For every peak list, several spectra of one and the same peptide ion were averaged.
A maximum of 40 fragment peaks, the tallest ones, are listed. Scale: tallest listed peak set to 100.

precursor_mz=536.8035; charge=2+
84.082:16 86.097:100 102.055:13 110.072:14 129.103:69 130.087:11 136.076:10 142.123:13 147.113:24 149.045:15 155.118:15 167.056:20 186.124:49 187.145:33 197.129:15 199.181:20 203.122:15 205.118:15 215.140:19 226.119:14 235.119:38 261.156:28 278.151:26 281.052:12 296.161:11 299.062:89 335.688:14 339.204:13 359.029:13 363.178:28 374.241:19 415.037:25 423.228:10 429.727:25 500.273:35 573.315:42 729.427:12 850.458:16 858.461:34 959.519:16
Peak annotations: [(147.11, "y1"), (261.16, "y2"), (374.24, "y3"), (729.43, "y6"), (959.52, "y8"), (215.14, "b2"), (129.10, "y1-H2O"), (130.09, "y1-NH3"), (197.13, "b2-H2O"), (187.15, "a2"), (84.08, "imm K-NH3"), (86.10, "imm L/I"), (102.06, "imm E")]
Match: LTEQNIINK
Probability: 99%
Modified residues: none; Chemical formula: C46H81N13O16; Share of listed intensity explained: 37%; Stretches of unproven order: Q4-I6

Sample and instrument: The sample material stems from Escherichia coli. Fragmentation = HCD.